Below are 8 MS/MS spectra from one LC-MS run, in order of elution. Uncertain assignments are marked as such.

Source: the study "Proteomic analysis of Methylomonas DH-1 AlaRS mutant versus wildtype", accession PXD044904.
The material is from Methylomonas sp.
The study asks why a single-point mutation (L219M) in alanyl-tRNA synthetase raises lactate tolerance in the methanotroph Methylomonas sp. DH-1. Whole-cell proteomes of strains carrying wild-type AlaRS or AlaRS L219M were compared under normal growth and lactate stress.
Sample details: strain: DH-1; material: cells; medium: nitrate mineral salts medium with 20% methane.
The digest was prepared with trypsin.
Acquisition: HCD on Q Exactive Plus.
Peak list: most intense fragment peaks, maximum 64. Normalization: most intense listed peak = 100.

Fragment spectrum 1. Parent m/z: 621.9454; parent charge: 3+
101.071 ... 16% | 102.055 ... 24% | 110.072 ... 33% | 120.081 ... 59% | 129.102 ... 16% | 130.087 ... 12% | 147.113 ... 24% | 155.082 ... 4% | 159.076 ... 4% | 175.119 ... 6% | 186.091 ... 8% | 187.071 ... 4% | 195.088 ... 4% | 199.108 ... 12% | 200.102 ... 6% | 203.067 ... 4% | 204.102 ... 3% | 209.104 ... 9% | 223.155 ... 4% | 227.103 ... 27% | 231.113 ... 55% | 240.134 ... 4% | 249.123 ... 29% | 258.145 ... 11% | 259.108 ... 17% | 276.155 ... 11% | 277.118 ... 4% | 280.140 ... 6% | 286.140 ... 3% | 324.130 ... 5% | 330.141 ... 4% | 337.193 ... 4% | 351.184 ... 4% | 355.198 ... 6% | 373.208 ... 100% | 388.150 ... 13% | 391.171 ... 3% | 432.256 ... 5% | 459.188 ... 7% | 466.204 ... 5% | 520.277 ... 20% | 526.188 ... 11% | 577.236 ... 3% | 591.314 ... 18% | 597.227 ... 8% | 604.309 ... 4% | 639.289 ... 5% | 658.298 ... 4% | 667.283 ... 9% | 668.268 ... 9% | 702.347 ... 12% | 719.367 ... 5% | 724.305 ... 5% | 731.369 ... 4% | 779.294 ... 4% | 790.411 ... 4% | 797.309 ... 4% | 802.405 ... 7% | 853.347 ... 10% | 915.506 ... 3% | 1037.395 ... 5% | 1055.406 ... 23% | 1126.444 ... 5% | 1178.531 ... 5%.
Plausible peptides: {"EFEAAHGESDAQAFPEK via the M+1 peak": "very high"}
Formula: C81H115N21O30
Calculated mass: 1861.8119 Da
Matched intensity: 77%
Backbone bonds with an ion: 10 of 16
Neutral mass: 1862.814 Da (M+1 peak)
Ion assignments: immonium Q 101.07 | a1 102.06 | immonium H 110.07 | immonium F 120.08 | y1-H2O 129.10 | y1-NH3 130.09 | y1 147.11 | internal GE-CO 159.08 | internal GE 187.07 | internal HG 195.09 | internal PE-CO 199.11 | internal AQ 200.10 | internal SD 203.07 | internal AH 209.10 | internal PE 227.10 | a2 249.12 | y2-H2O 258.15 | b2-H2O 259.11 | y2 276.16 | b2 277.12 | internal AAH 280.14 | internal HGE 324.13 | y6-H2O^2 351.18 | y3-H2O 355.20 | y3 373.21 | b3-H2O 388.15 | b4-H2O 459.19 | y4 520.28 | y5 591.31 | y12^2 658.30 | b6-H2O 667.28 | y6-NH3 702.35 | y6 719.37 | b7-H2O 724.31 | y7 790.41 | b8-H2O 853.35 | b10-H2O 1055.41 | b11-H2O 1126.44 | y11 1178.53

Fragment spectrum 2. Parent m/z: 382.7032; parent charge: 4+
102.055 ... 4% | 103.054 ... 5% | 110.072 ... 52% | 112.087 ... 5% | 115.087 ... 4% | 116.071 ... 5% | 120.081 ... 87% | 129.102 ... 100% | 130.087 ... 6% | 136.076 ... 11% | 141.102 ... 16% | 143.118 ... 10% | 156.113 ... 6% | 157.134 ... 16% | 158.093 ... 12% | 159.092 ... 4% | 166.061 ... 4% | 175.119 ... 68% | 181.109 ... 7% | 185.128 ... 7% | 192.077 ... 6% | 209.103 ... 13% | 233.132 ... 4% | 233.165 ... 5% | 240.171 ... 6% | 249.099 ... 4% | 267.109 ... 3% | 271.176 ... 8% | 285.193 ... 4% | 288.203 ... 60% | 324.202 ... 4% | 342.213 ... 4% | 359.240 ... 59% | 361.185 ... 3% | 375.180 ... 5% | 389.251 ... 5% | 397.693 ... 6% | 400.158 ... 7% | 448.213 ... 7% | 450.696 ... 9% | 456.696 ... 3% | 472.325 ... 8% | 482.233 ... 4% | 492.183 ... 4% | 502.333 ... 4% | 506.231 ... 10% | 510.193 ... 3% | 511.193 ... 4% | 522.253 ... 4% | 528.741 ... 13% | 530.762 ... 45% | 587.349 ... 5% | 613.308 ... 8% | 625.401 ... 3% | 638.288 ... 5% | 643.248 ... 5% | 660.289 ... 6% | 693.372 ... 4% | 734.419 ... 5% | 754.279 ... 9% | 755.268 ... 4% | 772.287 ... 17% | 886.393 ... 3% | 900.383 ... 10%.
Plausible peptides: {"(cam)-VKENEHFDIAIR": "moderate"}
Neutral mass: 1526.784 Da
Ion assignments: immonium E 102.06 | immonium H 110.07 | immonium R-NH3 112.09 | immonium F 120.08 | a1 129.10 | internal IA-CO 157.13 | y1-NH3 158.09 | y1 175.12 | internal IA 185.13 | internal EH-H2O 249.10 | internal EH 267.11 | y2-NH3 271.18 | b2 285.19 | y2 288.20 | y3-NH3 342.21 | y3 359.24 | b6^2 397.69 | y4 472.33 | internal ENEH 510.19 | b8^2 528.74 | y5 587.35 | y6 734.42

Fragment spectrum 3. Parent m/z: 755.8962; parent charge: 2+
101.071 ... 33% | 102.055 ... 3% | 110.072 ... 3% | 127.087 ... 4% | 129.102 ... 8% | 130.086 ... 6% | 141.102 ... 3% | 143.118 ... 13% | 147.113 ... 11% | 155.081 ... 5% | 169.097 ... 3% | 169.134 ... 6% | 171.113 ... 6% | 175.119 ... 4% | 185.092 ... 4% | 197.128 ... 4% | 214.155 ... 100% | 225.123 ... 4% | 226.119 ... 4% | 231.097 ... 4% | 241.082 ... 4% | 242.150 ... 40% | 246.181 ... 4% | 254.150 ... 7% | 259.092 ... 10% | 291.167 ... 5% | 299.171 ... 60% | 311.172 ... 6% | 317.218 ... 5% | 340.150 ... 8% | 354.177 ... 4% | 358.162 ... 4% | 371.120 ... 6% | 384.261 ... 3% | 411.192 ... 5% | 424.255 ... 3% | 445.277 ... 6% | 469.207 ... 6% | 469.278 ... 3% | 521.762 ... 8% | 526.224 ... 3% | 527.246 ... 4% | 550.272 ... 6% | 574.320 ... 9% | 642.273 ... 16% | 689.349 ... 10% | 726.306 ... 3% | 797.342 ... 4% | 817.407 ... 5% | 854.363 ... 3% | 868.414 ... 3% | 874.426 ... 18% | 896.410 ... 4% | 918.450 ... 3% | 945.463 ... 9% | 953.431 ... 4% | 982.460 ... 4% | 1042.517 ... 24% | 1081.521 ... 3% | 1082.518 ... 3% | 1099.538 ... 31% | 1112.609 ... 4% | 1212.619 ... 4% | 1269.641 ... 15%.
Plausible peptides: {"(cam)-ALGLGPAGQDEQAVK": "moderate"}
Neutral mass: 1509.778 Da
Ion assignments: a1 101.07 | immonium E 102.06 | internal GP-CO 127.09 | y1-H2O 129.10 | y1-NH3 130.09 | internal PA-CO 141.10 | internal LG-CO 143.12 | y1 147.11 | internal GP 155.08 | internal PA 169.10 | internal LG 171.11 | a2 214.16 | internal GPA 226.12 | b2 242.15 | y2 246.18 | b3 299.17 | y3 317.22 | internal PAGQ 354.18 | y4 445.28 | internal PAGQD 469.21 | b5 469.28 | y10^2 521.76 | y11^2 550.27 | y5 574.32 | y6 689.35 | y7 817.41 | y8 874.43 | y9 945.46 | y10 1042.52 | y11-H2O 1081.52 | y11-NH3 1082.52 | y11 1099.54 | y12 1212.62 | y13 1269.64

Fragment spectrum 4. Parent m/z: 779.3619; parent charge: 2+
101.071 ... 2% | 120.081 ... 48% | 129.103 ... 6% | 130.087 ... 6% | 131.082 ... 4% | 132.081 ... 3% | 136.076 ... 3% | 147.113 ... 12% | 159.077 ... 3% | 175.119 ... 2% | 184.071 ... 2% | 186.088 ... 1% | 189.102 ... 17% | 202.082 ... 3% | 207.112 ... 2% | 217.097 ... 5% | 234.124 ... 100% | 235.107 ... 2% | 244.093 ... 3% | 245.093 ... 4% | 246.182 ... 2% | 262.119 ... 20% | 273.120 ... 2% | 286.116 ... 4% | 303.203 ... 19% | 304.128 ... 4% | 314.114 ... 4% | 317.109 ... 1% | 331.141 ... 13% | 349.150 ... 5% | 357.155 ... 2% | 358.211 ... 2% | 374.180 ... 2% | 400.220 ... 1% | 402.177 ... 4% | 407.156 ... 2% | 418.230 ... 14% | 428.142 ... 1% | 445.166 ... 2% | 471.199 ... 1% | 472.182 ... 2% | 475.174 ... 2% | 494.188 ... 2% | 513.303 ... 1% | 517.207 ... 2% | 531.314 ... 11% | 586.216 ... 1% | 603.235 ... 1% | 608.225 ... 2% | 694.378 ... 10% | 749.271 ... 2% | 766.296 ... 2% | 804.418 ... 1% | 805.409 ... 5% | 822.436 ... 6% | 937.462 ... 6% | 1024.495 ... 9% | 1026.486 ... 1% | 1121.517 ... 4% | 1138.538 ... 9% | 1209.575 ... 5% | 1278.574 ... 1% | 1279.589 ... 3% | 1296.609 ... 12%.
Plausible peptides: {"(cam)-GFSANSDQYLDGVK": "low"}
Neutral mass: 1556.709 Da
Ion assignments: immonium Q 101.07 | immonium F 120.08 | y1-H2O 129.10 | y1-NH3 130.09 | internal SA-CO 131.08 | immonium Y 136.08 | y1 147.11 | internal SA 159.08 | internal NS-H2O 184.07 | internal AN 186.09 | internal NS 202.08 | internal FS-CO 207.11 | internal FS-H2O 217.10 | a2 234.12 | internal FS 235.11 | internal DQ 244.09 | y2 246.18 | b2 262.12 | internal SAN 273.12 | y3 303.20 | internal NSD 317.11 | b3-H2O 331.14 | b3 349.15 | y4-H2O 400.22 | b4-H2O 402.18 | internal DQY 407.16 | y4 418.23 | internal NSDQ 445.17 | internal SDQY 494.19 | y5-H2O 513.30 | b5-NH3 517.21 | y5 531.31 | y6 694.38 | y7-H2O 804.42 | y7-NH3 805.41 | y7 822.44 | y8 937.46 | y9 1024.50 | y10-NH3 1121.52 | y10 1138.54 | y11 1209.58 | y12-NH3 1279.59 | y12 1296.61

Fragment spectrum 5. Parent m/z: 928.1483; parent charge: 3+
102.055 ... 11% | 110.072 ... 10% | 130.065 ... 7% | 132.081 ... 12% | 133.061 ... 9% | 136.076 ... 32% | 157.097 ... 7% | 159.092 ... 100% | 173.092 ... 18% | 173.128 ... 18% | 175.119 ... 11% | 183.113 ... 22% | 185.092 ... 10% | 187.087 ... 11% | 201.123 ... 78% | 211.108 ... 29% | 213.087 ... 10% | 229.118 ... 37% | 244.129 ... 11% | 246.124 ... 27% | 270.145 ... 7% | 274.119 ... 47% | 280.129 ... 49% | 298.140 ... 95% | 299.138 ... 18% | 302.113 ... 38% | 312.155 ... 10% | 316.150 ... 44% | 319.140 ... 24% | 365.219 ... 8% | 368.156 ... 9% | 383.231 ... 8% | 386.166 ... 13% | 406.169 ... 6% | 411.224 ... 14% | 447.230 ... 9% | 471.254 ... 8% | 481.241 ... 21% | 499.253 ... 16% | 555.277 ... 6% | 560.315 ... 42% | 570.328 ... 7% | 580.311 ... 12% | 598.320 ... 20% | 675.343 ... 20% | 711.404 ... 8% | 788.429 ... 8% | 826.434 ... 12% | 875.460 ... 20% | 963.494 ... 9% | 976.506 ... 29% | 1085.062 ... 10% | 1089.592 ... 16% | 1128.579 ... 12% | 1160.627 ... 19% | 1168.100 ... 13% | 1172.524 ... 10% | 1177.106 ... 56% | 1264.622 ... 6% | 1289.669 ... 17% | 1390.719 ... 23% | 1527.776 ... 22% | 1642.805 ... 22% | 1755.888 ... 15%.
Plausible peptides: {"EVSLPSGGSIVIDHTEALTSIDINSAR via the M+1 peak": "very high"}
Formula: C118H197N33O44
Calculated mass: 2780.4192 Da
Matched intensity: 55%
Backbone bonds with an ion: 19 of 26
Neutral mass: 2781.423 Da (M+1 peak)
Ion assignments: a1 102.06 | immonium H 110.07 | internal PS-CO 157.10 | y1 175.12 | internal PS 185.09 | a2 201.12 | b2-H2O 211.11 | b2 229.12 | b3-H2O 298.14 | b3 316.15 | internal HTE 368.16 | internal PSGGS 386.17 | b4-H2O 411.22 | y4 447.23 | internal PSGGSI 499.25 | y5 560.32 | y6 675.34 | y7 788.43 | y8 875.46 | y9 976.51 | y21^2 1085.06 | y10 1089.59 | y22^2 1128.58 | y11 1160.63 | b23^2 1168.10 | y23^2 1177.11 | y12 1289.67 | y13 1390.72 | y14 1527.78 | y15 1642.81 | y16 1755.89

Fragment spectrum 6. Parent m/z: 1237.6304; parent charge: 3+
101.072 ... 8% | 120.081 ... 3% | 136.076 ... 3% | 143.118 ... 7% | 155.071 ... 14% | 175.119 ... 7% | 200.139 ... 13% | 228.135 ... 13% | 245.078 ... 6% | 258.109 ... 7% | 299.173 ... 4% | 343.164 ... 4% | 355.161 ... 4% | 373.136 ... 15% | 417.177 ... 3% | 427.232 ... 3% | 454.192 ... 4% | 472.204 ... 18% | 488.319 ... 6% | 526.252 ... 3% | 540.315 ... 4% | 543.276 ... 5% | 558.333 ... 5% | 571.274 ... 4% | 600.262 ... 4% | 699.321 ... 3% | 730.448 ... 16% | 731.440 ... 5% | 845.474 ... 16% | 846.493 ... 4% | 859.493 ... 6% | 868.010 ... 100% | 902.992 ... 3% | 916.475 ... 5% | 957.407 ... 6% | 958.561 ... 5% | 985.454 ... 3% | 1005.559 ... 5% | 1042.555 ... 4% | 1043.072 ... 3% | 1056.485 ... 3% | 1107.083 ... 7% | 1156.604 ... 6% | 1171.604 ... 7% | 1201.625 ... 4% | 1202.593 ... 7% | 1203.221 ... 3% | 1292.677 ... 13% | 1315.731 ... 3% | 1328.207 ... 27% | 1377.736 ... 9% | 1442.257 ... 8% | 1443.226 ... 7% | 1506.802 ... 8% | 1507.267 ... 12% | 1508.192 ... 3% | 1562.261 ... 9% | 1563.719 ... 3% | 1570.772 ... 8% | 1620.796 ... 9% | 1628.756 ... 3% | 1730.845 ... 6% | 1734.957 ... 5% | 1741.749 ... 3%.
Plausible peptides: {"VNEQ(deam)VQEEVAIEEESFDPVLLRPVDDLELTVR": "low", "VN(deam)EQVQEEVAIEEESFDPVLLRPVDDLELTVR": "low"}
Positional isomers that this scan does not fully resolve.
Neutral mass: 3709.869 Da
Ion assignments (top candidate): immonium Q 101.07 | immonium F 120.08 | y1 175.12 | internal VQ-CO 200.14 | internal VQ 228.14 | internal QE 258.11 | b3 343.16 | internal NEQ(deam) 373.14 | b4-H2O 454.19 | b4 472.20 | y4 488.32 | a5 543.28 | b5 571.27 | b6 699.32 | y6 730.45 | y7 845.47 | y15-NH3^2 859.49 | y15^2 868.01 | b8 957.41 | b9 1056.49 | y19^2 1107.08 | y10 1156.60 | y20^2 1171.60 | y22^2 1292.68 | y23^2 1328.21 | y24^2 1377.74 | y25^2 1442.26

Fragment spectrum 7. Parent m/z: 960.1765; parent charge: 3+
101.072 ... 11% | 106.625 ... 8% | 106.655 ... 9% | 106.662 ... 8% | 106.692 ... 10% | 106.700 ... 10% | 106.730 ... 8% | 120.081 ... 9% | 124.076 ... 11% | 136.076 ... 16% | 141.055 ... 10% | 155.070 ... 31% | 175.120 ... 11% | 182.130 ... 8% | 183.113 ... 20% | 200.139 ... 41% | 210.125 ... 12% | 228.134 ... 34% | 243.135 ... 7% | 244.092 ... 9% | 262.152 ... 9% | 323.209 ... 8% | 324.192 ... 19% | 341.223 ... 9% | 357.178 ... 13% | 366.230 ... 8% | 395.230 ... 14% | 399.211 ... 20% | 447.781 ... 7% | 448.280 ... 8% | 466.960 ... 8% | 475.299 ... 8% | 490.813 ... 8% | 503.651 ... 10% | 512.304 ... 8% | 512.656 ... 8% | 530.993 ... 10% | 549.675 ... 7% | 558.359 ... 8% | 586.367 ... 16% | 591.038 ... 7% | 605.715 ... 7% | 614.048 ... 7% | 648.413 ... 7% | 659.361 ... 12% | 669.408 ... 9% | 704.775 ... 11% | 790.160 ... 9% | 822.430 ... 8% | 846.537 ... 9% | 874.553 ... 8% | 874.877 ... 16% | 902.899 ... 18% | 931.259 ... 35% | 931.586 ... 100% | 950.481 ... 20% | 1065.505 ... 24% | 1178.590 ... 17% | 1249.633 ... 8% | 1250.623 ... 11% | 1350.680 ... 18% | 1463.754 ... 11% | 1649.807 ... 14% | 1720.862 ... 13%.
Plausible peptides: {"QVIAYLNELLAGELTAIDQYFIHSR via the M+1 peak": "very high"}
Formula: C132H205N33O39
Calculated mass: 2876.5072 Da
Matched intensity: 45%
Backbone bonds with an ion: 16 of 24
Neutral mass: 2877.508 Da (M+1 peak)
Ion assignments: a1 101.07 | immonium F 120.08 | immonium Y 136.08 | y1 175.12 | a2 200.14 | b2-H2O 210.13 | b2 228.13 | internal EL 243.14 | internal NE 244.09 | y2 262.15 | b3-H2O 323.21 | b3-NH3 324.19 | b3 341.22 | internal LNE 357.18 | b4-NH3 395.23 | y3 399.21 | y4 512.30 | y5 659.36 | y6 822.43 | y7 950.48 | y8 1065.51 | y9 1178.59 | y10 1249.63 | y11 1350.68 | y12 1463.75 | y14 1649.81 | y15 1720.86

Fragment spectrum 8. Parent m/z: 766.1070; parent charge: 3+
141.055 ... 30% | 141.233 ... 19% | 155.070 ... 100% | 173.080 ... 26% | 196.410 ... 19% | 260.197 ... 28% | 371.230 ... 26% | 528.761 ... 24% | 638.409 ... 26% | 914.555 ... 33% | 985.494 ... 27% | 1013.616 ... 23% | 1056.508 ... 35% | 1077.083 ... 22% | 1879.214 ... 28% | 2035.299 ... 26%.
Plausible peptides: {"TGAGIDDLIEALIVLAEVLELK via the M+1 peak": "low"}
Neutral mass: 2295.299 Da (M+1 peak)
Ion assignments: y2 260.20 | y3-H2O 371.23 | y8 914.56 | b10 985.49 | y9 1013.62 | b11 1056.51